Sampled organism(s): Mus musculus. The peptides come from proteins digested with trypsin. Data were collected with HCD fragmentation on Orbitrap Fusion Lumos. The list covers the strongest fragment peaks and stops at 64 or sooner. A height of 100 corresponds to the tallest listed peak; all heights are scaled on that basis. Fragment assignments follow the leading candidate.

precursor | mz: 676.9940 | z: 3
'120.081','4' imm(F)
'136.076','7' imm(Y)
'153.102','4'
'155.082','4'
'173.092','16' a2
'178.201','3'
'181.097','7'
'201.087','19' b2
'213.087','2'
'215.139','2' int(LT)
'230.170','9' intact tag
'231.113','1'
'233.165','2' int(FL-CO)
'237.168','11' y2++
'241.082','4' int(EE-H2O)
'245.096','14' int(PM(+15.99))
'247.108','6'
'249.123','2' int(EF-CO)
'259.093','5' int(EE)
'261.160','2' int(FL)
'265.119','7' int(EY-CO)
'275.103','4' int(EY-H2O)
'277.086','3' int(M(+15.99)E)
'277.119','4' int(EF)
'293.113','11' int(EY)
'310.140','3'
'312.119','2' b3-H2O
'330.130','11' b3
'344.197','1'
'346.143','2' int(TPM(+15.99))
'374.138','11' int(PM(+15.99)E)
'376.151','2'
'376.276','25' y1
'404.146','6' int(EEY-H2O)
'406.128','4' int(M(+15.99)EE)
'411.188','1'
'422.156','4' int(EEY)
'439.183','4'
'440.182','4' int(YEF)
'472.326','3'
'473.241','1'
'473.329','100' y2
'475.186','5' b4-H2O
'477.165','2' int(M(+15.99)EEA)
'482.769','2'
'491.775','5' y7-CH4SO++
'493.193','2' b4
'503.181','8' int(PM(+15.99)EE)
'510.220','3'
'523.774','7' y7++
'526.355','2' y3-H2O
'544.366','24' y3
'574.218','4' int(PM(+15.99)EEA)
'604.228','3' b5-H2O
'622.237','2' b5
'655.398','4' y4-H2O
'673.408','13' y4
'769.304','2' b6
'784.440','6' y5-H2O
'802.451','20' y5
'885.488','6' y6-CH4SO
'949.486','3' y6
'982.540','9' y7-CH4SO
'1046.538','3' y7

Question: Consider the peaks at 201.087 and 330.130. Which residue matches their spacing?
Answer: Gap 129.043: glutamate (E), residue mass 129.043.

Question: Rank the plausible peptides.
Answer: AEEYEFLTPM(+15.99)EEAPK(+229.16) - high, 98%